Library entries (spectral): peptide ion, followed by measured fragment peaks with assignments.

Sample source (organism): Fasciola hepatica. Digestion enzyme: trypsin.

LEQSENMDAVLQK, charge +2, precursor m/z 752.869
> 101.073 84,
> 147.112 89 = y_1,
> 215.138 136 = a_2,
> 240.095 57 = internal-EQ-H2O,
> 243.137 201 = b_2,
> 257.157 99,
> 258.110 52 = internal-EQ,
> 258.150 88 = y_2-NH3,
> 275.165 101,
> 275.179 121,
> 327.129 72,
> 371.184 132,
> 371.200 153,
> 388.251 480 = y_3,
> 432.159 57,
> 442.162 88,
> 458.237 52,
> 487.320 101 = y_4,
> 487.341 69,
> 531.222 48,
> 558.365 245 = y_5,
> 569.255 64 = b_5-H2O,
> 573.196 62,
> 587.264 112 = b_5,
> 614.287 67,
> 673.363 62,
> 673.378 188,
> 673.395 247 = y_6,
> 688.222 52,
> 743.882 53,
> 759.266 72,
> 787.450 79,
> 804.422 225 = y_7,
> 832.349 72 = b_7,
> 858.339 57,
> 901.442 69 = y_8-NH3,
> 903.476 48,
> 918.460 280 = y_8,
> 918.493 194,
> 947.377 69 = b_8,
> 970.444 53,
> 1018.414 72 = b_9,
> 1030.490 52 = y_9-NH3,
> 1047.477 69,
> 1047.511 110 = y_9,
> 1047.537 193,
> 1099.494 79 = b_10-H2O,
> 1116.520 57 = y_10-H2O,
> 1117.468 52 = b_10,
> 1117.547 57,
> 1118.519 72,
> 1134.514 308,
> 1134.552 622 = y_10,
> 1230.602 53,
> 1244.589 215 = y_11-H2O,
> 1244.613 88,
> 1246.568 47,
> 1262.572 125,
> 1262.600 127 = y_11,
> 1262.611 314,
> 1262.649 100,
> 1358.603 82 = b_12,
> 1486.707 114,
> 1504.727 999 = precursor
Confidence: 0.99

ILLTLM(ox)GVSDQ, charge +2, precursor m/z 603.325
> 130.052 126 = y_1-NH3,
> 147.078 515 = y_1,
> 185.164 121,
> 199.184 200 = a_2,
> 227.165 116,
> 227.179 248 = b_2,
> 245.075 158 = y_2-NH3,
> 262.102 579 = y_2,
> 304.136 147 = internal-M(ox)GV,
> 310.216 111 = internal-LLT-H2O,
> 328.224 126 = internal-LLT,
> 331.124 189 = y_3-H2O,
> 340.261 105 = b_3,
> 341.247 147,
> 349.134 999 = y_3,
> 359.161 116,
> 371.262 161,
> 389.270 126,
> 423.290 150 = b_4-H2O,
> 423.308 126,
> 441.300 140 = b_4,
> 441.320 119,
> 457.240 143,
> 475.270 95,
> 488.179 95,
> 500.256 129,
> 505.228 445 = y_5,
> 506.178 108,
> 506.201 116,
> 526.388 116,
> 536.377 116 = b_5-H2O,
> 554.385 174 = b_5,
> 570.330 232,
> 588.344 189,
> 613.326 224,
> 631.354 231,
> 637.426 105 = b_6-CH4SO,
> 652.266 500 = y_6,
> 683.413 161 = b_6-H2O,
> 701.422 224 = b_6,
> 701.442 287,
> 726.425 161,
> 740.446 158 = b_7-H2O,
> 744.424 234,
> 744.456 95,
> 759.438 108,
> 765.362 158,
> 798.396 179,
> 798.914 105,
> 813.479 111,
> 829.535 147,
> 833.403 95,
> 839.489 347,
> 839.514 273 = b_8-H2O,
> 857.519 778 = b_8,
> 866.377 242 = y_8,
> 880.549 95 = b_9-CH4SO,
> 926.542 263 = b_9-H2O,
> 944.562 158 = b_9,
> 979.493 231 = y_9,
> 1041.578 105 = b_10-H2O,
> 1059.558 200,
> 1059.590 326 = b_10,
> 1594.833 189
Confidence: 0.99

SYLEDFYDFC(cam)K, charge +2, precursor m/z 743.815
> 199.178 104,
> 215.145 101,
> 223.099 239,
> 223.109 714 = a_2,
> 243.131 203,
> 251.102 444 = b_2,
> 307.134 136,
> 337.151 102,
> 358.168 135,
> 364.191 269 = b_3,
> 382.181 101,
> 417.211 76,
> 426.164 135,
> 436.220 76,
> 454.208 236 = y_3,
> 475.225 76 = b_4-H2O,
> 478.233 195,
> 493.224 102 = b_4,
> 541.184 76,
> 569.241 168 = y_4,
> 591.299 76,
> 608.261 101 = b_5,
> 618.779 76,
> 652.223 135,
> 660.334 76,
> 689.724 76,
> 732.294 576 = y_5,
> 776.409 102,
> 804.405 101,
> 826.399 101,
> 833.477 169,
> 879.380 441 = y_6,
> 946.537 135,
> 948.523 101,
> 970.968 111,
> 994.363 438,
> 994.389 202 = y_7,
> 994.427 407,
> 995.447 202,
> 1105.442 135 = y_8-H2O,
> 1123.411 340,
> 1123.446 999 = y_8,
> 1123.473 760,
> 1236.497 542,
> 1236.535 377 = y_9,
> 1236.576 514,
> 1324.650 76,
> 1724.842 135,
> 1821.902 144
Confidence: 0.99